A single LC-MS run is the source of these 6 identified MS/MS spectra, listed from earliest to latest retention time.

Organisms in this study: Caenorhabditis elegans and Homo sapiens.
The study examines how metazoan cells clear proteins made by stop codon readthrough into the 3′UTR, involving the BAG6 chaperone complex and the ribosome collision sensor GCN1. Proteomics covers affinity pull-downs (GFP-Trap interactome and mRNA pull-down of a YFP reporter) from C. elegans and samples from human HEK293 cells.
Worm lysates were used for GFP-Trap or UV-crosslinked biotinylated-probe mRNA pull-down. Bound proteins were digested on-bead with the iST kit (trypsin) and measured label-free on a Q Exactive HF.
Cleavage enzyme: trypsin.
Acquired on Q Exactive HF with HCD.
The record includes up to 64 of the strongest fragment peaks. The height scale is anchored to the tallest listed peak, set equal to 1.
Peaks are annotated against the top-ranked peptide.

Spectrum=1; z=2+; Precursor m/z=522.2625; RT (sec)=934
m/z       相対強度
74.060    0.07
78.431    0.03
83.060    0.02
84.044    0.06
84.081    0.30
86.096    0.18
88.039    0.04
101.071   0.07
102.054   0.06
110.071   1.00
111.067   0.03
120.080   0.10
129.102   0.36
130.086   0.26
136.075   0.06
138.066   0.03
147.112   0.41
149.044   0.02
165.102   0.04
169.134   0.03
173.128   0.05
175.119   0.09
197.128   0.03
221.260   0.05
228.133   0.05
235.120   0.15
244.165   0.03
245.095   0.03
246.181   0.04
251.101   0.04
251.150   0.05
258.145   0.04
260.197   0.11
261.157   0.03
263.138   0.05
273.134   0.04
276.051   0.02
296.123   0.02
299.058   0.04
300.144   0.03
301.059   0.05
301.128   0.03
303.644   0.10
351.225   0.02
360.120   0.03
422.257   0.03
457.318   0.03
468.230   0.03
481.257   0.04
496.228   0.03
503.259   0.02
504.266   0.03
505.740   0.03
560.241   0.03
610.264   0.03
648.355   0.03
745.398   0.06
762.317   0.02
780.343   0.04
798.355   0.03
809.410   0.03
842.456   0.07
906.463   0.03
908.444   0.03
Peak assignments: 74.060 -> T immonium; 84.081 -> K-NH3 immonium; 86.096 -> L/I immonium; 88.039 -> D immonium; 110.071 -> H immonium; 129.102 -> y1-H2O; 130.086 -> y1-NH3; 147.112 -> y1; 235.120 -> b2; 245.095 -> int PM[+15.9949]; 246.181 -> y2; 560.241 -> int PM[+15.9949]DLS; 610.264 -> b5; 780.343 -> b7-H2O; 798.355 -> b7; 809.410 -> y7; 906.463 -> y8
First choice: HPM[+15.9949]DLSTVK
Probability correct: 99%
Intensity explained: 60%

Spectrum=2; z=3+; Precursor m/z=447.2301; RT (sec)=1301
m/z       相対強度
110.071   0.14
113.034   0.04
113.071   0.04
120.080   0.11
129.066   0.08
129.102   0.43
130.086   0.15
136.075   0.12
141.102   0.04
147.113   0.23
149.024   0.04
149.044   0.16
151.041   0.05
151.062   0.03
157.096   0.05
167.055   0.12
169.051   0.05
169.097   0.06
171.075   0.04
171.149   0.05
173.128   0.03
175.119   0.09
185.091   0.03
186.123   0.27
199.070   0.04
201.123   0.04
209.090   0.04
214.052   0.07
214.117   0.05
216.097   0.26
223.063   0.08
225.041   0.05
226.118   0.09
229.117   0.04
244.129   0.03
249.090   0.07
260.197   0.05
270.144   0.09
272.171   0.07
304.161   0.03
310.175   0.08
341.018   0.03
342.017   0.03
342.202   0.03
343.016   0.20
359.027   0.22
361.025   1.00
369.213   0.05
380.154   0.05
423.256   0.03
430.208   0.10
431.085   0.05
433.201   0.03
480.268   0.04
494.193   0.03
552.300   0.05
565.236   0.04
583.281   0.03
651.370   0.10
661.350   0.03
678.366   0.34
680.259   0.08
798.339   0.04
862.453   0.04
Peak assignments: 110.071 -> H immonium; 175.119 -> y1; 199.070 -> b2-NH3; 216.097 -> b2; 272.171 -> y2; 480.268 -> y4; 583.281 -> b11²⁺; 678.366 -> y6; 862.453 -> y8-CH4SO
First choice: TNVVTM[+15.9949]PTAHPR
Probability correct: 90%
Intensity explained: 17%
Source protein: Treacle protein (TCOF1, Q13428)
Protein positions: 1019-1030
Taxon: Homo sapiens

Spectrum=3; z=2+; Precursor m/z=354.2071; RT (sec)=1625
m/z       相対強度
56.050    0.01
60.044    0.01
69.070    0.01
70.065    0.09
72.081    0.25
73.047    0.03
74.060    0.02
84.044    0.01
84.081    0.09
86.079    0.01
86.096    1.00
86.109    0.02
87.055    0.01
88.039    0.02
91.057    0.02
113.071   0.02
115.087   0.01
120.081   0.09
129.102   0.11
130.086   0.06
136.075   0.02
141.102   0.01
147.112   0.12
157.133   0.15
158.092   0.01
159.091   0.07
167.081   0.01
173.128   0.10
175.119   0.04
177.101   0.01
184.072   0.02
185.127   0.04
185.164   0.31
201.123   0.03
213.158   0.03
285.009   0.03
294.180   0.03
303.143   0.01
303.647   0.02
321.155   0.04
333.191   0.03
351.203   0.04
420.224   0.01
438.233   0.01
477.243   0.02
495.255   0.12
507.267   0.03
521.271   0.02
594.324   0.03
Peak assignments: 60.044 -> S immonium; 72.081 -> V immonium; 84.081 -> K-NH3 immonium; 86.096 -> L/I immonium; 120.081 -> F immonium; 129.102 -> y1-H2O; 130.086 -> y1-NH3; 147.112 -> y1; 185.164 -> a2; 213.158 -> b2; 294.180 -> y2; 333.191 -> y3-H2O; 351.203 -> y3; 420.224 -> y4-H2O; 438.233 -> y4; 477.243 -> y5-H2O; 495.255 -> y5; 594.324 -> y6
First choice: LVGSGFK
Probability correct: 99%
Intensity explained: 71%
Source protein: Metalloreductase STEAP3 (STEAP3, Q658P3)
Protein positions: 47-53
Taxon: Homo sapiens

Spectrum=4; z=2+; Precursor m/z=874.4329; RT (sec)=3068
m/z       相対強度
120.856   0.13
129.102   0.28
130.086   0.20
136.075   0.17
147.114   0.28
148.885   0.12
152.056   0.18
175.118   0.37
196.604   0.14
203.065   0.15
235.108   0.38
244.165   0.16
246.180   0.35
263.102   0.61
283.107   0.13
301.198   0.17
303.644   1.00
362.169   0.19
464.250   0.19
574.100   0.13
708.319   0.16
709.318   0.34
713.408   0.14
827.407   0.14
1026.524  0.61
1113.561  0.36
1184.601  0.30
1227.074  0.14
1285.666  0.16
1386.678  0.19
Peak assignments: 175.118 -> y1; 235.108 -> a2; 263.102 -> b2; 362.169 -> b3; 464.250 -> y4; 1026.524 -> y9; 1113.561 -> y10; 1184.601 -> y11; 1285.666 -> y12; 1386.678 -> y13
First choice: DFVTTASPSLQHTTSR
Probability correct: 99%
Intensity explained: 43%
Source protein: Protein hinderin (KIAA1328, Q86T90)
Protein positions: 493-508
Taxon: Homo sapiens

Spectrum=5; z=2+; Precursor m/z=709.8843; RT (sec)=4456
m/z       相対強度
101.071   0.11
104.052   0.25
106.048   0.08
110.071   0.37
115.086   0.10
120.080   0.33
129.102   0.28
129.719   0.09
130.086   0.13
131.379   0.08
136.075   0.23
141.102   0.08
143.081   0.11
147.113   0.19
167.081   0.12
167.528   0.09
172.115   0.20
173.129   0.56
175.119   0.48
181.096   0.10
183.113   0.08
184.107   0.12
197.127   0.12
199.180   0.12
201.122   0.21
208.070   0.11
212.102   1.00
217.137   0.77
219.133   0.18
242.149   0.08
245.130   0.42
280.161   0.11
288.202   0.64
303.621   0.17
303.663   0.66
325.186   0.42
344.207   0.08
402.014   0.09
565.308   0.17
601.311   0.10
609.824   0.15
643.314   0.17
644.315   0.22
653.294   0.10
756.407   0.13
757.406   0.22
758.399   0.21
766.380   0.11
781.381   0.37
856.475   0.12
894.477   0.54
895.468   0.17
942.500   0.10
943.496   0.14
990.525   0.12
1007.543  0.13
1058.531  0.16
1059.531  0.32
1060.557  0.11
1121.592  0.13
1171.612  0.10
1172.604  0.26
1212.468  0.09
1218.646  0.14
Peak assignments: 120.080 -> F immonium; 129.102 -> y1-H2O; 130.086 -> y1-NH3; 147.113 -> y1; 173.129 -> a2; 183.113 -> b2-H2O; 201.122 -> b2; 280.161 -> b3-H2O; 325.186 -> int LPN; 565.308 -> y4; 601.311 -> y10-NH3²⁺; 609.824 -> y10²⁺; 781.381 -> y6; 990.525 -> y8-NH3; 1007.543 -> y8; 1121.592 -> y9; 1218.646 -> y10
First choice: SLPNILTDDRFK
Probability correct: 99%
Intensity explained: 26%
Source protein: Nucleolar protein 10 (NOL10, Q9BSC4)
Protein positions: 475-486
Taxon: Homo sapiens

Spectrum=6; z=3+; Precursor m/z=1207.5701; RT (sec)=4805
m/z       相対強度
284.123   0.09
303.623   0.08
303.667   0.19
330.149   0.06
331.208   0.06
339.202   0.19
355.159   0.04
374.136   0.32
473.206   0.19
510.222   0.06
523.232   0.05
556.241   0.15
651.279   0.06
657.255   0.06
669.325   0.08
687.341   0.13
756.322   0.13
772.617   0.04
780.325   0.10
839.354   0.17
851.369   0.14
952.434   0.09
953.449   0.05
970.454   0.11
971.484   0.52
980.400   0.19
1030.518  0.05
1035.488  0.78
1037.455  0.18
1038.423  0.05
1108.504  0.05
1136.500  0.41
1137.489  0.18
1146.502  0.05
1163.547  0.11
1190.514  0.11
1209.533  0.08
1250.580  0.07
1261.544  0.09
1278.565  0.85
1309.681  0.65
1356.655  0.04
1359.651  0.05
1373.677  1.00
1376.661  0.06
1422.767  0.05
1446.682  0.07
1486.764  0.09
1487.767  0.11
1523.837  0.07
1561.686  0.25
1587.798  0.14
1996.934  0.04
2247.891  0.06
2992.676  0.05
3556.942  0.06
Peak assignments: 284.123 -> int PAD; 331.208 -> y3; 339.202 -> int PLQ; 355.159 -> int APAD; 374.136 -> int PEM[+15.9949]; 473.206 -> int PEM[+15.9949]V; 510.222 -> b9-H2O²⁺; 523.232 -> b4; 651.279 -> b5; 657.255 -> int PADPEM[+15.9949]; 687.341 -> y13²⁺; 780.325 -> b6; 851.369 -> b7; 971.484 -> y10-CH4SO; 980.400 -> b8; 1030.518 -> y19²⁺; 1035.488 -> y10; 1108.504 -> a10; 1136.500 -> b10; 1146.502 -> y11-NH3; 1163.547 -> y11; 1190.514 -> b11-NH3; 1250.580 -> a12; 1261.544 -> b12-NH3; 1278.565 -> b12; 1309.681 -> y13-CH4SO; 1356.655 -> y13-NH3; 1373.677 -> y13; 1376.661 -> b26-H2O²⁺; 1422.767 -> y14-CH4SO; 1446.682 -> b14; 1486.764 -> y14; 1487.767 -> y14 iso1; 1561.686 -> b15; 1587.798 -> y15
First choice: HQQEQEAEGVAAPADPEM[+15.9949]VTLPLQPSSTM[+15.9949]GQVGR
Probability correct: 90%
Intensity explained: 79%
Source protein: Bcl-2 homologous antagonist/killer (BAK1, Q16611)
Protein positions: 43-76
Taxon: Homo sapiens